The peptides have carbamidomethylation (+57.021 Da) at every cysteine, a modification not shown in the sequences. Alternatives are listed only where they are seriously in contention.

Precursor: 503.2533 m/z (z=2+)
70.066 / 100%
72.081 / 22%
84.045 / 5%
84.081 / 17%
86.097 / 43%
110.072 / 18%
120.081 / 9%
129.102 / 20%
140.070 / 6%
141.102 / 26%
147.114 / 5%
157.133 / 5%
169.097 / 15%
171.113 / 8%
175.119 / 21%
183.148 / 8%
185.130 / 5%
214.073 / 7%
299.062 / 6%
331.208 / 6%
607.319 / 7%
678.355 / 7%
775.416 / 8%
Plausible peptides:
- ETPAFEVGR	firm, 99%
PTMs: none; Chemical formula: C44H68N12O15; Monoisotopic mass: 1004.4927 Da; Share of listed intensity explained: 61%; Order not fixed by the main ion series: E1-T2, F5-E6, V7-G8
Matched peaks:
| m/z | ion |
|---|---|
| 175.119 | y1 |
| 331.208 | y3 |
| 607.319 | y5 |
| 678.355 | y6 |
| 775.416 | y7 |
| 141.102 | internal PA-CO |
| 169.097 | internal PA |
| 70.066 | immonium P |
| 72.081 | immonium V |
| 84.045 | immonium E-H2O |
| 120.081 | immonium F |

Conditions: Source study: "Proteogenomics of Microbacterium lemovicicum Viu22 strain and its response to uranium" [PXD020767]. In terms of species, the sample is from Microbacterium sp. LEw-1055. Sample details: strain: Viu22. The proteins were cleaved with trypsin. Mass spectrometer: Q Exactive HF.